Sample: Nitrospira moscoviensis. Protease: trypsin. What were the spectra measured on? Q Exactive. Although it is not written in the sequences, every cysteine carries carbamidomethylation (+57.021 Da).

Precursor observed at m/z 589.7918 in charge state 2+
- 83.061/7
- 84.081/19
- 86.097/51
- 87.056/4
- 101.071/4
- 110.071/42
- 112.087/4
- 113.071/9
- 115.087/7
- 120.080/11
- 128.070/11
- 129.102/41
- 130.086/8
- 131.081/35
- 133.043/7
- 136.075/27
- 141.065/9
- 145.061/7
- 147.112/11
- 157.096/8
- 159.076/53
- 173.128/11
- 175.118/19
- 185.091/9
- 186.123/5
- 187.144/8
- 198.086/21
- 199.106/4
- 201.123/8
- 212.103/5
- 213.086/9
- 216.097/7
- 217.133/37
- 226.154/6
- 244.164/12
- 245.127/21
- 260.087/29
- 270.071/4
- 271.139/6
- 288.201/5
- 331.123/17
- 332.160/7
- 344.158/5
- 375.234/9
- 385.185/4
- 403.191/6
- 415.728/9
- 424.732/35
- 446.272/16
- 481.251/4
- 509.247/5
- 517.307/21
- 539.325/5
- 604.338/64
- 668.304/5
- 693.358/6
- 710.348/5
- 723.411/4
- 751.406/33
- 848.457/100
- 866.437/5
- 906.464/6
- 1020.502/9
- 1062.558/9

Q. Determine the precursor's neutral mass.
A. Multiplying (m/z − 1.00728) by 2 gives a neutral mass of 1177.569 Da.

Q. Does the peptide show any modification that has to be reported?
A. No modification to report.

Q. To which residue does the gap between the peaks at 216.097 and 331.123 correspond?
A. The residue mass of aspartate (D) is 115.027, which matches the gap of 115.026.

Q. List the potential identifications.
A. ASGDPFSAASLR (prob. 99%)

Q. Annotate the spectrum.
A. 175.118 = y1 | 288.201 = y2 | 375.234 = y3 | 446.272 = y4 | 517.307 = y5 | 604.338 = y6 | 751.406 = y7 | 848.457 = y8 | 424.732 = y8^2+ | 1020.502 = y10 | 159.076 = b2 | 216.097 = b3 | 331.123 = b4 | 415.728 = y8-H2O^2+ | 141.065 = b2-H2O | 198.086 = b3-H2O | 131.081 = a2 | 145.061 = internal-SG | 173.128 = internal-SL-CO | 185.091 = internal-DP-CO | 201.123 = internal-SL | 213.086 = internal-DP | 217.133 = internal-PF-CO | 245.127 = internal-PF | 260.087 = internal-SGD | 332.160 = internal-PFS | 86.097 = Imm-L/I | 112.087 = Imm-R-NH3 | 120.080 = Imm-F

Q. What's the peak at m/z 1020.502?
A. m/z 1020.502 is assigned as y10, that is, the last 10 residues (GDPFSAASLR), charge 1+.